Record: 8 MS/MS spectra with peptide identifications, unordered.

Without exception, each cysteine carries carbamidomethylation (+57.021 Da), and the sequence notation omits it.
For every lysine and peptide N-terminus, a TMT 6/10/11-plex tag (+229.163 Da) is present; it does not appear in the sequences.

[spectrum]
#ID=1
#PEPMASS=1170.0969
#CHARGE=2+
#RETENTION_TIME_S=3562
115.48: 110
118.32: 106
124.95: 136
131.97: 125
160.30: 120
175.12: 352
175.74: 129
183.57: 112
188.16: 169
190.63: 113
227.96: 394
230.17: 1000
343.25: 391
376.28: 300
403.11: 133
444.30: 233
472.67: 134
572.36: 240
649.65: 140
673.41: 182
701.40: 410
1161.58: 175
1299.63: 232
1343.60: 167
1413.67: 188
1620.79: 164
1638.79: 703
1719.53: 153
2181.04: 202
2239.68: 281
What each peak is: {"y1 +R": 175.12, "y12": 1299.63, "y13 +N": 1413.67, "y15 +PQ": 1638.79, "b1 +I": 343.25, "b2 +T": 444.30, "b3 +Q": 572.36, "b4 +E": 701.40, "y15-H2O": 1620.79, "a4": 673.41, "prec-NH3++": 1161.58, "intact tag": 230.17}
Putative peptide: ITQEPQNYEVAAGQSATFR (90%)
Mods: only the fixed ones
Calculated monoisotopic mass: 2338.1756 Da
Mass error: +1.5 ppm
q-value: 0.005
Stretches of unproven order: P5-Q6, Y8-F18

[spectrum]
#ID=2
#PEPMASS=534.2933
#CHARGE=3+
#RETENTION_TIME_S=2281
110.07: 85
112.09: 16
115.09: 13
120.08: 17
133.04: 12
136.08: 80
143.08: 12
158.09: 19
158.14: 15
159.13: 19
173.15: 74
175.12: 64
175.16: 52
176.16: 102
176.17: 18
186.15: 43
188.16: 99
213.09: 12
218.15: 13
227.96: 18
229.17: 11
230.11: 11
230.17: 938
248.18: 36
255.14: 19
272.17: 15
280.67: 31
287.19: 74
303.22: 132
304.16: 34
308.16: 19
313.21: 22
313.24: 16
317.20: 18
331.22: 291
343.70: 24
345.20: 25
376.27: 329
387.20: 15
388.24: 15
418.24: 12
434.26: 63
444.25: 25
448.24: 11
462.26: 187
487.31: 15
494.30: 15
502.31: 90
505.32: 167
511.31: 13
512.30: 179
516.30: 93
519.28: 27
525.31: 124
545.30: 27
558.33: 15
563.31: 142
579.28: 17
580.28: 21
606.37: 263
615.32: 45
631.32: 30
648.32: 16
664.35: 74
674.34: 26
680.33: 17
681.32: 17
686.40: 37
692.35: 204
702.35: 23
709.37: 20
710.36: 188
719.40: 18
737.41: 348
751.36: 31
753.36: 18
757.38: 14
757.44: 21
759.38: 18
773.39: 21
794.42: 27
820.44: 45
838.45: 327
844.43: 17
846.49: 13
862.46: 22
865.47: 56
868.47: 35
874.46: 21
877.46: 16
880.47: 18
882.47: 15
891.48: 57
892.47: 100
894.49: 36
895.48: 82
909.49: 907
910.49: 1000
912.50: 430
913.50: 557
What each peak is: {"y1 +R": 175.12, "y5": 615.32, "y5++": 308.16, "y6 +S": 702.35, "y7 +A": 773.39, "y7++": 387.20, "y8 +A": 844.43, "b2 +AS": 388.24, "b3 +Q": 516.30, "b5 +IG": 686.40, "b6 +A": 757.44, "y1-NH3": 158.09, "R-NH3 immonium": 112.09, "intact tag": 230.17}
Putative peptide: ASQIGAAASPQSQR (90%)
Mods: only the fixed ones
Calculated monoisotopic mass: 1599.8532 Da
Mass error: +3.1 ppm
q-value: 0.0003
Stretches of unproven order: A1-S2, I4-G5, P10-Q13

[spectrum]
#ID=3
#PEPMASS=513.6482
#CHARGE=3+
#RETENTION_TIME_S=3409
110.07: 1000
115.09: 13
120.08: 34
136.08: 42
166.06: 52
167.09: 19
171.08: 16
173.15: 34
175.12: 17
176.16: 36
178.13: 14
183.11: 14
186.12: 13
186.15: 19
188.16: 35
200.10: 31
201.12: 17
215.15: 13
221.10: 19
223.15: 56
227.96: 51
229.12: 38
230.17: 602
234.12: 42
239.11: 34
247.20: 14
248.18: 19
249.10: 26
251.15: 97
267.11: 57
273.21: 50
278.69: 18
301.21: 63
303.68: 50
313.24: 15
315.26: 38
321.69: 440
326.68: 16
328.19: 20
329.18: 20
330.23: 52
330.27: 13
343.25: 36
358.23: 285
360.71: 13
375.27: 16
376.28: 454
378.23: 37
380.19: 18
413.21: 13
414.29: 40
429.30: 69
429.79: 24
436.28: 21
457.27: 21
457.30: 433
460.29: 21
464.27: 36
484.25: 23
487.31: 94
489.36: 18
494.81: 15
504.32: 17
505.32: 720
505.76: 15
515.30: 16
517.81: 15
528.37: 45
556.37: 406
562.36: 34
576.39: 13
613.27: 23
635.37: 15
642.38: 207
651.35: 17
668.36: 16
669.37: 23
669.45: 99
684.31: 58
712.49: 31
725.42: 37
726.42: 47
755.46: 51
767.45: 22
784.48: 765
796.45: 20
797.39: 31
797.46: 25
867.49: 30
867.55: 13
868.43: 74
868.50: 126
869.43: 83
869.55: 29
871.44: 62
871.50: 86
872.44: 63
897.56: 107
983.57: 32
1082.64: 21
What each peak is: {"y1 +K": 376.28, "y2 +E": 505.32, "y3 +H": 642.38, "y3++": 321.69, "y4 +L": 755.46, "y4++": 378.23, "y6 +ID": 983.57, "y7 +V": 1082.64, "b1 +Q": 358.23, "b2 +V": 457.30, "b3 +V": 556.37, "b4 +I": 669.45, "b5 +D": 784.48, "b6 +L": 897.56, "b7++ +H": 517.81, "y2-H2O": 487.31, "b5-NH3": 767.45, "a1": 330.23, "a2": 429.30, "a3": 528.37, "int(ID-CO)": 201.12, "int(LH-CO)": 223.15, "int(ID)": 229.12, "int(HE-CO)": 239.11, "int(HE-H2O)": 249.10, "int(LH)": 251.15, "int(HE)": 267.11, "int(VID)": 328.19, "int(LHE)": 380.19, "H immonium": 110.07, "intact tag": 230.17}
Putative peptide: QVVIDLHEK (99%)
Mods: only the fixed ones
Calculated monoisotopic mass: 1537.9234 Da
Mass error: -0.4 ppm
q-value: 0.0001
Stretches of unproven order: none

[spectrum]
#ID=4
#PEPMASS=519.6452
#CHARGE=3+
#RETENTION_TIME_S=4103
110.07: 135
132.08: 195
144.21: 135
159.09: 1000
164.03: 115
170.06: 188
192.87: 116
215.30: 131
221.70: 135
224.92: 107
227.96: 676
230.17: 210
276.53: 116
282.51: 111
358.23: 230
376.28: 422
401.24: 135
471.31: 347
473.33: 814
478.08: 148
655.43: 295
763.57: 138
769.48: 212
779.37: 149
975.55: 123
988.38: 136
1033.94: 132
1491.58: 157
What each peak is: {"y1 +K": 376.28, "y2 +P": 473.33, "b1 +Q": 358.23, "b2 +L": 471.31, "b4 +IA": 655.43, "b5 +N": 769.48, "W immonium": 159.09, "intact tag": 230.17}
Putative peptide: QLIANEWPK (99%)
Mods: only the fixed ones
Calculated monoisotopic mass: 1555.9128 Da
Mass error: +0.6 ppm
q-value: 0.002
Stretches of unproven order: I3-A4, E6-W7

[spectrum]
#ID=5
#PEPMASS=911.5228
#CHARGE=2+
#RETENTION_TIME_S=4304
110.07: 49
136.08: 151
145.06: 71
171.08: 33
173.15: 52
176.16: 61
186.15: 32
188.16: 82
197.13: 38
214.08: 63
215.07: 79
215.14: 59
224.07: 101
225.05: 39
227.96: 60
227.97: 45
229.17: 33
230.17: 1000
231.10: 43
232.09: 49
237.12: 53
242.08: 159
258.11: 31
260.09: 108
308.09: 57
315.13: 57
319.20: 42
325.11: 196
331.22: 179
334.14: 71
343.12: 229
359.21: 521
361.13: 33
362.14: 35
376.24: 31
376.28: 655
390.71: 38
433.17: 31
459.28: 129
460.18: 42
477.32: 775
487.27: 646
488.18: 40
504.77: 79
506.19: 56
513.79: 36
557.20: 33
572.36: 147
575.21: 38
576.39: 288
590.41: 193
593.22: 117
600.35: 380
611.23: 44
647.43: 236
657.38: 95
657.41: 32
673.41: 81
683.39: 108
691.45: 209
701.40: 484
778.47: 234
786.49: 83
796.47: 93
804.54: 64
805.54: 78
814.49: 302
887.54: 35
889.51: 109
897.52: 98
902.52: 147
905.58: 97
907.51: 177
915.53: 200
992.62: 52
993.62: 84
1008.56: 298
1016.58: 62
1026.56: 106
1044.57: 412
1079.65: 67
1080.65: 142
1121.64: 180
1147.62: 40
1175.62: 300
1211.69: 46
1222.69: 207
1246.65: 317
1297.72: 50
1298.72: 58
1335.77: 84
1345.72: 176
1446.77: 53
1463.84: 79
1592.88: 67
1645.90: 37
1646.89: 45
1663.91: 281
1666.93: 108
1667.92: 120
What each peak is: {"y1 +K": 376.28, "y2 +T": 477.32, "y3 +V": 576.39, "y4 +A": 647.43, "y5 +M": 778.47, "y6 +E": 907.51, "y7 +T": 1008.56, "y8 +L": 1121.64, "y9 +T": 1222.69, "y10 +L": 1335.77, "y11 +Q": 1463.84, "b1 +E": 359.21, "b2 +Q": 487.27, "b3 +L": 600.35, "b4 +T": 701.40, "b5 +L": 814.49, "b6 +T": 915.53, "b7 +E": 1044.57, "b8 +M": 1175.62, "b9 +A": 1246.65, "b10 +V": 1345.72, "b11 +T": 1446.77, "b4-H2O": 683.39, "b5-H2O": 796.47, "b6-H2O": 897.52, "b7-H2O": 1026.56, "a1": 331.22, "a2": 459.28, "a3": 572.36, "a4": 673.41, "a5": 786.49, "a6": 887.54, "a7": 1016.58, "a8": 1147.62, "prec-H2O++": 902.52, "int(LT-H2O)": 197.13, "int(LT)": 215.14, "int(TE)": 231.10, "int(TEM)": 362.14, "int(TEMA)": 433.17, "intact tag": 230.17}
Putative peptide: EQLTLTEMAVTK (99%)
Mods: only the fixed ones
Calculated monoisotopic mass: 1821.0323 Da
Mass error: -0.7 ppm
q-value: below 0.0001
Stretches of unproven order: none

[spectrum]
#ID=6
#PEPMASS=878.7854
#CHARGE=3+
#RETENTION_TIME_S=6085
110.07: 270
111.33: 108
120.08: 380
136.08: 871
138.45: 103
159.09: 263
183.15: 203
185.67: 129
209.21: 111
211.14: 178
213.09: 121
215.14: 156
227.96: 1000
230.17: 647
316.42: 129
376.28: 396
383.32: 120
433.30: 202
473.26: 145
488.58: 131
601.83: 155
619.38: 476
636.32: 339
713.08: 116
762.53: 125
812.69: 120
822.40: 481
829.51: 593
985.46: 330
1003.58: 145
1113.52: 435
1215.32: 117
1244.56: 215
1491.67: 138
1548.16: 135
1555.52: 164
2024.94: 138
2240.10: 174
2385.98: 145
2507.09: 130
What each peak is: {"y1 +K": 376.28, "y2 +G": 433.30, "y3 +W": 619.38, "y5 +PI": 829.51, "b2 +NE": 473.26, "b3 +Y": 636.32, "b4 +W": 822.40, "b5 +Y": 985.46, "b6 +Q": 1113.52, "b7 +M": 1244.56, "int(LP-CO)": 183.15, "int(LP)": 211.14, "Y immonium": 136.08, "W immonium": 159.09, "intact tag": 230.17}
Putative peptide: NEYWYQMYIDGLPIWGK (99%)
Mods: only the fixed ones
Calculated monoisotopic mass: 2633.3394 Da
Mass error: -1.9 ppm
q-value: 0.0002
Stretches of unproven order: N1-E2, Y8-L12, P13-I14

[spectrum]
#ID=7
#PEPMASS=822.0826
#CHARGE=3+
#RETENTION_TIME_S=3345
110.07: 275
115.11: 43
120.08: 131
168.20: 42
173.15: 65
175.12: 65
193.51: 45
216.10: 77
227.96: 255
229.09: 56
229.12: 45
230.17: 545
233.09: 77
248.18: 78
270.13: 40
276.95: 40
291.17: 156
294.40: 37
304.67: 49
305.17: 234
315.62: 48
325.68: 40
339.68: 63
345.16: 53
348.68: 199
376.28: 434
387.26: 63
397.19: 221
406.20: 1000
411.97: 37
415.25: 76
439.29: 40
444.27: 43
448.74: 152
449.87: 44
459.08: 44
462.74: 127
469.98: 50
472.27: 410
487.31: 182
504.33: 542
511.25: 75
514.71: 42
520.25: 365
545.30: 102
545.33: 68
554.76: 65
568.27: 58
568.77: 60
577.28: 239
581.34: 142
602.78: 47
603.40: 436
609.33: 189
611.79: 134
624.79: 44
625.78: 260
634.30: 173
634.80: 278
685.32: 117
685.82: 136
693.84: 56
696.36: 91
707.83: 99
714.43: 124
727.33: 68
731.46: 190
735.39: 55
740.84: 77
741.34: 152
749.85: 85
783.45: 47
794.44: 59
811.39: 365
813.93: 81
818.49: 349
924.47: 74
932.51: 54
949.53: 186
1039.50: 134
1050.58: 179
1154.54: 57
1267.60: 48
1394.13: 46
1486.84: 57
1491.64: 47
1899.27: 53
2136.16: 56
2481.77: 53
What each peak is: {"y1 +K": 376.28, "y2 +Q": 504.33, "y3 +V": 603.40, "y4 +Q": 731.46, "y5 +S": 818.49, "y6 +M": 949.53, "y7 +T": 1050.58, "b3 +GGA": 415.25, "b4 +G": 472.27, "b5 +H": 609.33, "b5++": 305.17, "b6 +S": 696.36, "b6++": 348.68, "b7 +D": 811.39, "b7++": 406.20, "b8 +L": 924.47, "b8++": 462.74, "b9 +D": 1039.50, "b9++": 520.25, "b10++ +N": 577.28, "b11++ +N": 634.30, "b12++ +F": 707.83, "y2-NH3": 487.31, "y4-NH3": 714.43, "y6-NH3": 932.51, "b6-H2O++": 339.68, "b7-H2O++": 397.19, "b9-H2O++": 511.25, "b10-H2O++": 568.27, "b11-NH3++": 625.78, "b13-NH3++": 749.85, "a3": 387.26, "a5": 581.34, "int(SQ)": 216.10, "int(NN)": 229.09, "int(DL)": 229.12, "int(TM)": 233.09, "H immonium": 110.07, "F immonium": 120.08, "intact tag": 230.17, "b10-H2O++ isotope": 568.77}
Putative peptide: GGAGHSDLDNNFTMSQVQK (99%)
Mods: only the fixed ones
Calculated monoisotopic mass: 2463.2218 Da
Mass error: +1.7 ppm
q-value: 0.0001
Stretches of unproven order: G1-A3

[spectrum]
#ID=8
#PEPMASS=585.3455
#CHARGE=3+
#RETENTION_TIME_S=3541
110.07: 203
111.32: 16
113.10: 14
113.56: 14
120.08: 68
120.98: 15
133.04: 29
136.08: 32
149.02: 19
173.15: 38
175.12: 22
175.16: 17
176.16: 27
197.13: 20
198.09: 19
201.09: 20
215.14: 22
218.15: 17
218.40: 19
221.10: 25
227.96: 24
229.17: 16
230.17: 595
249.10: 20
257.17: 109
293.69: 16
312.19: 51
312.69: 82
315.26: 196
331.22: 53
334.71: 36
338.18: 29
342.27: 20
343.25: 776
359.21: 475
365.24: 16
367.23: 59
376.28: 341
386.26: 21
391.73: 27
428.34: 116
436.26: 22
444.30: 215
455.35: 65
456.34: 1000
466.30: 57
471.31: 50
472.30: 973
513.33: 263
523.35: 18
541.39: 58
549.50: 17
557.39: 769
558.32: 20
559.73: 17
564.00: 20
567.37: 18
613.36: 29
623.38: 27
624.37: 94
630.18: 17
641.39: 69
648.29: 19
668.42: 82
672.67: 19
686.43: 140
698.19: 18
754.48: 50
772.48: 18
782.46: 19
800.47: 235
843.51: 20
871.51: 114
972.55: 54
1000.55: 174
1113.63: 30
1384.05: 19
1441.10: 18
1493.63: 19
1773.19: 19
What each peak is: {"y1 +K": 376.28, "y2 +H": 513.33, "y2++": 257.17, "y3 +Q": 641.39, "y4 +L": 754.48, "b1 +L": 343.25, "b2 +E": 472.30, "b4 +IT": 686.43, "b5 +N": 800.47, "b6 +A": 871.51, "b7 +E": 1000.55, "b8 +L": 1113.63, "y3-H2O": 623.38, "y3-NH3": 624.37, "y3-NH3++": 312.69, "b3-H2O": 567.37, "b4-H2O": 668.42, "b5-H2O": 782.46, "a1": 315.26, "a2": 444.30, "a3": 557.39, "a5": 772.48, "a6": 843.51, "a7": 972.55, "int(IT-H2O)": 197.13, "int(AE)": 201.09, "int(IT)": 215.14, "H immonium": 110.07, "intact tag": 230.17}
Putative peptide: LEITNAELQHK (99%)
Mods: only the fixed ones
Calculated monoisotopic mass: 1753.0140 Da
Mass error: +0.4 ppm
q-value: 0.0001
Stretches of unproven order: I3-T4

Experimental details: Taxon: Drosophila melanogaster. Sample conditions: material: embryos; time: 18-24 h after egg laying; extract: anti-HA immunoprecipitation; mixed conditions: BRWD3-HA IP and Oregon-R control IP, 3 replicates each. Proteins were cut into peptides with trypsin. Instrument = Orbitrap Fusion; fragmentation = HCD.